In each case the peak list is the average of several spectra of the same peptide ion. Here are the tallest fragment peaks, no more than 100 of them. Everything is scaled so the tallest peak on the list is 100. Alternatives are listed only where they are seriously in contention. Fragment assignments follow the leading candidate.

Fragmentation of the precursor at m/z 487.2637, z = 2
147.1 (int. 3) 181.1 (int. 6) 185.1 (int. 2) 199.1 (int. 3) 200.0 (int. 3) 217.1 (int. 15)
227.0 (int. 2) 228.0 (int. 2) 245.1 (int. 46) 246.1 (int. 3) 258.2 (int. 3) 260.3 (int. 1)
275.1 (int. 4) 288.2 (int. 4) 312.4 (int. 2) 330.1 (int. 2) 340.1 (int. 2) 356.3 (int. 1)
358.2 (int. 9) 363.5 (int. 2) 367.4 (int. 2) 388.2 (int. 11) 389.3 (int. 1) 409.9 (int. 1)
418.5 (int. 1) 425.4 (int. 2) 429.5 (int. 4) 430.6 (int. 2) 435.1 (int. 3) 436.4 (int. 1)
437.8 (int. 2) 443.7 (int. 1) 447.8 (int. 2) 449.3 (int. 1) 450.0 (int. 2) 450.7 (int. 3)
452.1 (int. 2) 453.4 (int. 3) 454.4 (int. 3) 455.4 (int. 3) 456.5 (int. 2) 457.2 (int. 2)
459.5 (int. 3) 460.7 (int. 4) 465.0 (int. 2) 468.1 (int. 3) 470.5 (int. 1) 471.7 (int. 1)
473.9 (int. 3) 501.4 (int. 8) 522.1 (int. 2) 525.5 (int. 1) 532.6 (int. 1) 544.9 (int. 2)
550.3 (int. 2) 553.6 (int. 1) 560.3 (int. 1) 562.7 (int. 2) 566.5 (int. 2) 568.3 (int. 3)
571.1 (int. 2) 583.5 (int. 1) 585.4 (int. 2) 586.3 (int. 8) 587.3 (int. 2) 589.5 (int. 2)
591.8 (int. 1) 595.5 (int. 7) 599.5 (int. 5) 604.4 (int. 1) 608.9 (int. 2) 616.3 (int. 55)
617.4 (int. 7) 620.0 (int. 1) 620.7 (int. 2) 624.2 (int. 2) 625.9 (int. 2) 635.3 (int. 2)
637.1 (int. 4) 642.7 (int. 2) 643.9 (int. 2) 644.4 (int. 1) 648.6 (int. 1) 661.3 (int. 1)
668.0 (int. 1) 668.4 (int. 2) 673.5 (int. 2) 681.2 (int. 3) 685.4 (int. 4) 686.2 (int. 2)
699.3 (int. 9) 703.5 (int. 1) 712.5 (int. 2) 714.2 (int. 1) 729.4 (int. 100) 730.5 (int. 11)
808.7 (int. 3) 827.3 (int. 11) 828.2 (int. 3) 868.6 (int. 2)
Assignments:
* 147.1 = y1
* 275.1 = y2
* 388.2 = y3
* 501.4 = y4
* 616.3 = y5
* 729.4 = y6
* 245.1 = b2
* 358.2 = b3
* 586.3 = b5
* 699.3 = b6
* 827.3 = b7
* 340.1 = b3-H2O
* 568.3 = b5-H2O
* 681.2 = b6-H2O
* 217.1 = a2
* 389.3 = y3 iso1
* 587.3 = b5 iso1
* 617.4 = y5 iso1
* 730.5 = y6 iso1
* 828.2 = b7 iso1
Hits:
1) DELDIIQK	very high
Matched intensity: 64%
From protein: Probable argininosuccinate lyase (argx, P50514)
Protein's organism: Schizosaccharomyces pombe

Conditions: Sample source (organism): Schizosaccharomyces pombe. Note that fragmentation was by CID. Fragments were measured at unit resolution, so match them within 0.5 m/z.